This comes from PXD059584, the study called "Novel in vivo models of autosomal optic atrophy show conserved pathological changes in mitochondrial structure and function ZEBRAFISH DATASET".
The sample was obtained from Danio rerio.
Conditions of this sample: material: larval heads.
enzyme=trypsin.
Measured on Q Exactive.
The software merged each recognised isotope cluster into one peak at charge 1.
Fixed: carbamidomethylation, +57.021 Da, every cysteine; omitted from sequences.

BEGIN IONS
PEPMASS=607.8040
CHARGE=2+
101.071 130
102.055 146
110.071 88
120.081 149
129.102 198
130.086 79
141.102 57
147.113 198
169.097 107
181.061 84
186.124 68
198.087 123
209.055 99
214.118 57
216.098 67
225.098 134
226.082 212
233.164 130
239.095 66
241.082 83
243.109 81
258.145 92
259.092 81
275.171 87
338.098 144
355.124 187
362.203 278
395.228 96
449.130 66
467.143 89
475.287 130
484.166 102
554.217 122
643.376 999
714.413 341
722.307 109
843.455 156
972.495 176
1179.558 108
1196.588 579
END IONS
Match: QNEEAPALSQK (prob. 0.99)
Modified residues: none | Share of listed intensity explained: 71% | Bonds covered: 8 of 10 | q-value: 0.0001 | Species: Danio rerio | Measured neutral mass: 1213.593 Da
Assignments: {"101.071": "a(1)", "102.055": "imm. E", "129.102": "y(1)-H2O", "130.086": "y(1)-NH3", "141.102": "int. AP-CO", "147.113": "y(1)", "169.097": "int. AP", "198.087": "int. SQ-H2O", "216.098": "int. SQ", "225.098": "b(2)-H2O", "226.082": "b(2)-NH3", "241.082": "int. EE-H2O", "243.109": "b(2)", "258.145": "y(2)-NH3", "259.092": "int. EE", "275.171": "y(2)", "355.124": "b(3)-NH3", "362.203": "y(3)", "475.287": "y(4)", "484.166": "b(4)-NH3", "554.217": "b(5)-H2O", "643.376": "y(6)", "714.413": "y(7)", "722.307": "b(7)-H2O", "843.455": "y(8)", "972.495": "y(9)"}